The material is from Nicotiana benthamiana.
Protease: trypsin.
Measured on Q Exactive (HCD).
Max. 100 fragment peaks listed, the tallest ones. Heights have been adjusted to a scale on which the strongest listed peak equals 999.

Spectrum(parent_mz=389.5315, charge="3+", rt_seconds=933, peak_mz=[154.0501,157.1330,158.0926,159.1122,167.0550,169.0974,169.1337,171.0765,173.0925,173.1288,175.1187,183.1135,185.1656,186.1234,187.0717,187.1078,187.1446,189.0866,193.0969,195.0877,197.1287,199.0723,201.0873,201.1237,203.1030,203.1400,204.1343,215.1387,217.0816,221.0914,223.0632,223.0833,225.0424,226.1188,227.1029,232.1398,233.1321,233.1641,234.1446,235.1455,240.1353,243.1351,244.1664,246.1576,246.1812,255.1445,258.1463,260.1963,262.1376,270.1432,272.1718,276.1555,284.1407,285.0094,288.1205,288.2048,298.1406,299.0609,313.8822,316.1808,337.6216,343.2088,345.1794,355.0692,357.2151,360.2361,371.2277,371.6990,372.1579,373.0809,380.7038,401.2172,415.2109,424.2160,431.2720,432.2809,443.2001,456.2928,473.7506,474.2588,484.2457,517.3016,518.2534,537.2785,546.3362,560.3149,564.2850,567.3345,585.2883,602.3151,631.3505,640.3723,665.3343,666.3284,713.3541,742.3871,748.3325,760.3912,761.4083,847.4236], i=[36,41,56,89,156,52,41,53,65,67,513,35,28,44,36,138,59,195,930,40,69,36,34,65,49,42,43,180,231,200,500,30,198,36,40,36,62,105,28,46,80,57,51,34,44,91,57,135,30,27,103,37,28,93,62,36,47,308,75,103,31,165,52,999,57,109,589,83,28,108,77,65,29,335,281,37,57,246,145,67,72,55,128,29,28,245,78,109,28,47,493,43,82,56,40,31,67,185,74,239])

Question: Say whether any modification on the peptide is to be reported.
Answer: No.

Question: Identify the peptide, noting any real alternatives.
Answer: GYVSEAEAGKR, 99%

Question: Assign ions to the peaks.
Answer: 158.0926 y1-17; 175.1187 y1; 193.0969 a2; 221.0914 b2; 288.1205 int(SEA); 316.1808 y6^2+; 343.2088 y3-17; 360.2361 y3; 371.6990 y7-18^2+; 380.7038 y7^2+; 415.2109 y8-18^2+; 424.2160 y8^2+; 431.2720 y4; 473.7506 y9^2+; 560.3149 y5; 631.3505 y6; 742.3871 y7-18; 760.3912 y7; 847.4236 y8

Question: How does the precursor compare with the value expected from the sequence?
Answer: Calc. m/z 389.5315, error -0.1 ppm.

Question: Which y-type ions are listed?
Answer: y1, y3, y4, y5, y6, y7, y8 and y9.

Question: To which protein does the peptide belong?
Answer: NADPH-protochlorophyllide oxidoreductase (LOC104243880, A0A1U7YF67, Nicotiana sylvestris), residues 335 to 345; the same sequence is also encoded elsewhere (other genes: 1).